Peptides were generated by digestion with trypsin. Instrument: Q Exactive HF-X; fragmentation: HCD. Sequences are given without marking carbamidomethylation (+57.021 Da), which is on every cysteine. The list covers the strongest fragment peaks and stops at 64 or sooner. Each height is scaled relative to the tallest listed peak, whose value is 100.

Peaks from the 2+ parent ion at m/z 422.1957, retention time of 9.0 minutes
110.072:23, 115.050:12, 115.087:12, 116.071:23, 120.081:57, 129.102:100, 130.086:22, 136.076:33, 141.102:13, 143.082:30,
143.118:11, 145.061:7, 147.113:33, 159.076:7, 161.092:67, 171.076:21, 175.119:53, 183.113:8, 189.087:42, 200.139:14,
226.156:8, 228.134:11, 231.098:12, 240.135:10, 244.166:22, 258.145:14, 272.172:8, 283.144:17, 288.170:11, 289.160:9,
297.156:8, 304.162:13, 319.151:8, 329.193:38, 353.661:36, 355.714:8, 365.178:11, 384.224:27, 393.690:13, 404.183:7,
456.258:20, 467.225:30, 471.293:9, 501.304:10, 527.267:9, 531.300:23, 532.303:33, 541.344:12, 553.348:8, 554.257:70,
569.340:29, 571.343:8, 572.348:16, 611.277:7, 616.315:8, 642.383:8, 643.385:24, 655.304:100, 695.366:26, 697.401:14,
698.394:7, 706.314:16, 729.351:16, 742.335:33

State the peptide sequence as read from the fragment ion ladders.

The neutral mass is 842.377 Da for the 2+ precursor at m/z 422.1957.

y series from the C-terminal end, starting value H2O + H+ (19.018):
y1 175.119: +156.101 = R
y2 304.162: +129.043 = E
y3 467.225: +163.063 = Y
y4 554.257: +87.032 = S
y5 655.304: +101.047 = T
y6 742.335: +87.031 = S
Remaining mass between the last y ion and MH+: 101.05 = T

The peptide matched here is TSTSYER; its mass is calculated as 842.377 Da.

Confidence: 0.99
Peak assignments: {"immonium Y": 136.076, "a2": 161.092, "b2-H2O": 171.076, "y1": 175.119, "b2": 189.087, "y2": 304.162, "y5-H2O++": 319.151, "y3": 467.225, "y4": 554.257, "y5": 655.304, "y6": 742.335}